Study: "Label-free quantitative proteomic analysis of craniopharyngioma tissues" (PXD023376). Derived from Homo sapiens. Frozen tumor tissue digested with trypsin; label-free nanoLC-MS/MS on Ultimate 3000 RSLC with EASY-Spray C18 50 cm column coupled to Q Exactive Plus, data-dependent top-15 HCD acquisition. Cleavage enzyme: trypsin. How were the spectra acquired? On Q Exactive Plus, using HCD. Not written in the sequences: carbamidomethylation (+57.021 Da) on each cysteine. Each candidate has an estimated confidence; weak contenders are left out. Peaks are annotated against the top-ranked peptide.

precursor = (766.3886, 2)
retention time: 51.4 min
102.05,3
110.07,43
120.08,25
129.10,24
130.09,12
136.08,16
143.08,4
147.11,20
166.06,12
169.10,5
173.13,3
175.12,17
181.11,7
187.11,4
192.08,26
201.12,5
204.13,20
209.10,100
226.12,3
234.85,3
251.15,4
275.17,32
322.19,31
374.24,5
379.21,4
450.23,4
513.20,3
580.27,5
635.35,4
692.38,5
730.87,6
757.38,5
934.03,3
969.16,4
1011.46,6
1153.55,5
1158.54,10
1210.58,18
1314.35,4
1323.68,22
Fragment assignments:
y1: 147.11
y2: 204.13
y3: 275.17
y4: 374.24
y6: 635.35
y7: 692.38
y12: 1210.58
y13: 1323.68
y14^2: 730.87
b2: 209.10
b3: 322.19
b4: 379.21
b10: 1011.46
b11: 1158.54
y1-H2O: 129.10
y1-NH3: 130.09
y2-NH3: 187.11
a2: 181.11
parent-H2O^2: 757.38
int HL: 251.15
immonium H: 110.07
immonium F: 120.08
Possible sequences:
1. AHLGSCTLGNFVAGK - 99%
Elemental formula: C66H106N20O20S | Error: +0.9 ppm | Share of listed intensity explained: 76% | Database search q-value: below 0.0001 | Organism: Homo sapiens | Observed mass: 1530.763 Da